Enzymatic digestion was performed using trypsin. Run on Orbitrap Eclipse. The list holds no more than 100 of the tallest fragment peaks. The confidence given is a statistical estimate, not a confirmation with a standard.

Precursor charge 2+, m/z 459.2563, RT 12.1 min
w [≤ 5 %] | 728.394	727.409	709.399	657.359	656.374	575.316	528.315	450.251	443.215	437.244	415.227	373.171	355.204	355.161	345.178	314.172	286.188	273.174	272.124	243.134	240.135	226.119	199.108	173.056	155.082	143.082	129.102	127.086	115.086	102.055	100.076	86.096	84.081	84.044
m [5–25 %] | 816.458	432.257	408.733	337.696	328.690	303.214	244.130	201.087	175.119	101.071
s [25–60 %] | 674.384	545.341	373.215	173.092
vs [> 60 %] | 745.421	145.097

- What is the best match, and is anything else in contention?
  TAAELEKR
Conf.: almost certain

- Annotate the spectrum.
  y1 +R (175.119), y2 +K (303.214), y3 +E (432.257), y4 +L (545.341), y4²⁺ (273.174), y5 +E (674.384), y5²⁺ (337.696), y6 +A (745.421), y6²⁺ (373.215), y7 +A (816.458), y7²⁺ (408.733), b2 +TA (173.092), b3 +A (244.130), b4 +E (373.171), y2-NH3 (286.188), y3-NH3 (415.227), y4-NH3 (528.315), y5-H2O (656.374), y5-NH3 (657.359), y5-H2O²⁺ (328.690), y6-H2O (727.409), y6-NH3 (728.394), b2-H2O (155.082), b3-H2O (226.119), b4-H2O (355.161), a2 (145.097), a4 (345.178), prec-H2O²⁺ (450.251), int AA-CO (115.086), int AA (143.082), int AE (201.087), int EL (243.134), int AAE (272.124), int AEL (314.172), int AELE (443.215), immonium E-H2O (84.044), immonium K-NH3 (84.081), immonium L/I (86.096), immonium E (102.055)

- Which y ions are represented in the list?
  y1, y2, y3, y4, y5, y6 and y7.

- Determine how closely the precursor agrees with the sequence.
  m/z (calc) = 459.2562; error = +0.3 ppm.

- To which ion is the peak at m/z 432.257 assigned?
  That peak, m/z 432.257, is y3: the last 3 residues (EKR), charge 1+.

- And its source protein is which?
  Protein RETICULATA-RELATED 4 (KIW84_074924, A0A9D5A168, Pisum sativum), residues 177 to 184.